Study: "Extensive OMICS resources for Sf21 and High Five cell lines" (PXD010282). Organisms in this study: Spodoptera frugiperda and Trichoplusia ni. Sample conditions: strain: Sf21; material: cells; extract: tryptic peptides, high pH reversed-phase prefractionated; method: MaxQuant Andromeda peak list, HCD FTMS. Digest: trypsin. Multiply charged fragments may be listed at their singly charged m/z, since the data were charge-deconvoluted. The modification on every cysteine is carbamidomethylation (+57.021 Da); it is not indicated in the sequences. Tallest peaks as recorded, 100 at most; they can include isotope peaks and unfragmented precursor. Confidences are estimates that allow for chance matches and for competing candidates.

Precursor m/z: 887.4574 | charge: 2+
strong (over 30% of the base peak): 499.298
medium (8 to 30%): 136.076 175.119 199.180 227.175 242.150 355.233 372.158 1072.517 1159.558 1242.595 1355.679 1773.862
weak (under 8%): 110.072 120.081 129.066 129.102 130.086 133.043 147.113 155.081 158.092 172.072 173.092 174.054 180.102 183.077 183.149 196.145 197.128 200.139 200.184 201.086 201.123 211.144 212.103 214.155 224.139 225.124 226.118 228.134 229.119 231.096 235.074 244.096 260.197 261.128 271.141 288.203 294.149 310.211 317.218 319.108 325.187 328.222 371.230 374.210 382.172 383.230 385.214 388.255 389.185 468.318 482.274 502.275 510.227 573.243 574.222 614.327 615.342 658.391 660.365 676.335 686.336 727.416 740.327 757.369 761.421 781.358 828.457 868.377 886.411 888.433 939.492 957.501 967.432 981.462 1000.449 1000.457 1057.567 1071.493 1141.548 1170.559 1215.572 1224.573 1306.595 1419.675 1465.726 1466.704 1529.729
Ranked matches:
  LLQLM(+15.99)SDETLDPNIR, probability 0.99
Formula: C75H128N20O27S; Theoretical neutral mass: 1772.8979 Da; Mass error: +1.4 ppm; Residues the ladder does not order: P12-N13
Peaks accounted for: y4 at 499.30; b3 at 355.23; y10 at 1159.56; a2 at 199.18; y11-CH4SO at 1242.60; b2 at 227.18; internal LQ at 242.15; y1 at 175.12; y9 at 1072.52; y12-CH4SO at 1355.68; y8 at 957.50; y7 at 828.46; y5 at 614.33; internal LQ-CO at 214.16; y4-NH3 at 482.27; y11 at 1306.60; internal LM(+15.99) at 261.13; y12 at 1419.68; internal PN at 212.10; b4 at 468.32; y6 at 727.42; internal QLM(+15.99) at 389.19; y10-H2O at 1141.55; internal PNI at 325.19; y8-H2O at 939.49; y13-H2O at 1529.73; internal NI at 228.13; y2 at 288.20; internal LD at 229.12; internal M(+15.99)S at 235.07; y1-NH3 at 158.09; a2 isotope at 200.18; internal NI-CO at 200.14; internal LD-CO at 201.12; internal ET at 231.10